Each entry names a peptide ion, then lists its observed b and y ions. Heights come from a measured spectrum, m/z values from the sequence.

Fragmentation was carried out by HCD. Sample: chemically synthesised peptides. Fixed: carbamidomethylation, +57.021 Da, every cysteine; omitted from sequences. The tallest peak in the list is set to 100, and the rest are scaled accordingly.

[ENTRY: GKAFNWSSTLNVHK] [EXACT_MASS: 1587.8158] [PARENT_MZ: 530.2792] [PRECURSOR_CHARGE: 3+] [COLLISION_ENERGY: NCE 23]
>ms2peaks
'147.113' '26' <y1>
'186.124' '43' <b2>
'192.124' '3' <y3 2+>
'257.161' '9' <b3>
'284.172' '10' <y2>
'352.679' '6' <b6 2+>
'356.211' '16' <y6 2+>
'383.240' '6' <y3>
'396.195' '14' <b7 2+>
'399.727' '22' <y7 2+>
'404.229' '7' <b4>
'443.243' '21' <y8 2+>
'490.235' '6' <b9 2+>
'497.283' '24' <y4>
'518.272' '100' <b5>
'536.283' '14' <y9 2+>
'610.367' '30' <y5>
'666.838' '27' <y11 2+>
'702.357' '92' <y12 2+>
'704.352' '16' <b6>
'711.415' '26' <y6>
'721.862' '17' <b13 2+>
'798.447' '50' <y7>
'885.479' '22' <y8>
END

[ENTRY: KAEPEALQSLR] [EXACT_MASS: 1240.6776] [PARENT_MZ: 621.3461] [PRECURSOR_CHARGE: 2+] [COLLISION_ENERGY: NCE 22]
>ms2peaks
'175.119' '8' <y1>
'200.139' '15' <b2>
'288.203' '1' <y2>
'329.182' '73' <b3>
'375.235' '7' <y3>
'457.259' '11' <y8 2+>
'503.294' '8' <y4>
'521.780' '9' <y9 2+>
'555.277' '7' <b5>
'557.299' '3' <y10 2+>
'616.378' '8' <y5>
'626.314' '6' <b6>
'687.415' '9' <y6>
'739.398' '3' <b7>
'816.457' '3' <y7>
'867.457' '3' <b8>
'913.510' '100' <y8>
'1042.553' '24' <y9>
'1067.573' '4' <b10>
'1113.590' '40' <y10>
END

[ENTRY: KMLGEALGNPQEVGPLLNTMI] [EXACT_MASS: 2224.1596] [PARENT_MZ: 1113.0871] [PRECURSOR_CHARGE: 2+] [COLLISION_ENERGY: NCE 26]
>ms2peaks
'263.142' '23' <y2>
'373.227' '9' <b3>
'559.291' '11' <b5>
'591.317' '14' <y5>
'630.328' '13' <b6>
'712.864' '11' <b14 2+>
'743.412' '44' <b7>
'800.433' '13' <b8>
'801.454' '45' <y7>
'817.932' '27' <b16 2+>
'858.475' '90' <y8>
'874.474' '28' <b17 2+>
'914.476' '100' <b9>
'931.496' '17' <b18 2+>
'957.544' '14' <y9>
'982.019' '79' <b19 2+>
'1047.540' '22' <b20 2+>
'1139.588' '18' <b11>
'1268.630' '19' <b12>
'1311.698' '39' <y12>
'1367.699' '72' <b13>
'1424.720' '24' <b14>
'1425.741' '13' <y13>
END

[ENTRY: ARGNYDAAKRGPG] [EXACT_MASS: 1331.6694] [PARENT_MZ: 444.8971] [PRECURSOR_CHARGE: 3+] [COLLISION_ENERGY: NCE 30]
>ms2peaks
'173.092' '6' <y2>
'200.109' '1' <b4 2+>
'228.146' '4' <b2>
'230.114' '4' <y3>
'257.658' '11' <y5 2+>
'281.640' '3' <b5 2+>
'285.167' '2' <b3>
'293.177' '33' <y6 2+>
'328.696' '100' <y7 2+>
'339.154' '18' <b6 2+>
'374.672' '4' <b7 2+>
'386.209' '26' <y8 2+>
'386.215' '26' <y4>
'399.210' '39' <b4>
'410.191' '1' <b8 2+>
'467.741' '3' <y9 2+>
'514.310' '46' <y5>
'524.762' '1' <y10 2+>
'552.289' '3' <b10 2+>
'553.273' '9' <y11 2+>
'562.273' '24' <b5>
'580.800' '3' <b11 2+>
'585.347' '46' <y6>
'656.384' '30' <y7>
'677.300' '68' <b6>
'748.337' '15' <b7>
'771.411' '9' <y8>
'819.374' '4' <b8>
'934.474' '1' <y9>
END

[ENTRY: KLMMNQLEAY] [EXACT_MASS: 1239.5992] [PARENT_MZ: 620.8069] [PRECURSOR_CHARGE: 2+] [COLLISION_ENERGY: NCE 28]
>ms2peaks
'182.081' '100' <y1>
'242.186' '3' <b2>
'253.118' '68' <y2>
'373.227' '8' <b3>
'373.688' '14' <b6 2+>
'382.161' '4' <y3>
'430.230' '7' <b7 2+>
'494.751' '10' <b8 2+>
'495.245' '4' <y4>
'504.267' '9' <b4>
'530.270' '2' <b9 2+>
'623.304' '2' <y5>
'746.369' '33' <b6>
'859.453' '28' <b7>
'868.387' '1' <y7>
'988.495' '63' <b8>
'1059.533' '39' <b9>
END

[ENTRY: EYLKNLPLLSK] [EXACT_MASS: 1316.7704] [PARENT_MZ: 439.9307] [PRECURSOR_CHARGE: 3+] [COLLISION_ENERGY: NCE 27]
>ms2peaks
'147.113' '8' <y1>
'174.118' '1' <y3 2+>
'234.145' '25' <y2>
'279.186' '54' <y5 2+>
'293.113' '3' <b2>
'335.729' '1' <y6 2+>
'347.229' '37' <y3>
'406.197' '1' <b3>
'429.740' '1' <b7 2+>
'456.797' '9' <y8 2+>
'460.313' '31' <y4>
'513.340' '7' <y9 2+>
'534.292' '1' <b4>
'557.366' '100' <y5>
'594.871' '2' <y10 2+>
'648.335' '6' <b5>
'670.450' '2' <y6>
'761.419' '4' <b6>
'784.493' '7' <y7>
'912.588' '1' <y8>
'971.556' '1' <b8>
END

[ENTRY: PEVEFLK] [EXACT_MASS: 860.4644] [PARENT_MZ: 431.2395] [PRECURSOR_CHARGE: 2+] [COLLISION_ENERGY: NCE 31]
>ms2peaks
'147.113' '71' <y1>
'227.103' '93' <b2>
'260.197' '33' <y2>
'326.171' '34' <b3>
'407.265' '37' <y3>
'455.214' '37' <b4>
'536.308' '26' <y4>
'602.282' '30' <b5>
'635.376' '93' <y5>
'715.366' '3' <b6>
'764.419' '100' <y6>
END